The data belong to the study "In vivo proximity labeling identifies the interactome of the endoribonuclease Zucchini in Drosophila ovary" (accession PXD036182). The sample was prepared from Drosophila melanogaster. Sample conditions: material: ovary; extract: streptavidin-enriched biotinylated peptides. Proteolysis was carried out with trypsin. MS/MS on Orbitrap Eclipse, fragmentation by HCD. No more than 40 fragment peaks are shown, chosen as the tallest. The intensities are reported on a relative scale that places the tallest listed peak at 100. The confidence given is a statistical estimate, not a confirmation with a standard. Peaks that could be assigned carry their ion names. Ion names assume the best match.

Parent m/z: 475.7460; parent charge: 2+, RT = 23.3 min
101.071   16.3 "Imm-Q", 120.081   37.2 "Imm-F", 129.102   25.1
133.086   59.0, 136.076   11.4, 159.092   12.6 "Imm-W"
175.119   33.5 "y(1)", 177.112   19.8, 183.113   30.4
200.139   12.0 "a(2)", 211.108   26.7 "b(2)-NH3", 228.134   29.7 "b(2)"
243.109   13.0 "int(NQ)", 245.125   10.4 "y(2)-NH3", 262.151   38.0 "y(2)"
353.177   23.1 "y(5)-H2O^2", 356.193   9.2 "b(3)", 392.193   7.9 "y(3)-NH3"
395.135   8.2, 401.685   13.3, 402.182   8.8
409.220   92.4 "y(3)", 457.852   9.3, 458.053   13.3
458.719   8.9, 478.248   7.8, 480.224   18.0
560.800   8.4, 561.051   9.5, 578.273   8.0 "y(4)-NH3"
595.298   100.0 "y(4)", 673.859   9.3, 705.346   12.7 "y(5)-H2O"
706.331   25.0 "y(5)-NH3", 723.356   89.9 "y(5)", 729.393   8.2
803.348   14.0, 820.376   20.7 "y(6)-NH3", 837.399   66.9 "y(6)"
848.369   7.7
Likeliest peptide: LNQWFSR (prob. 99%)
PTMs: none; Theoretical neutral mass: 949.4770 Da; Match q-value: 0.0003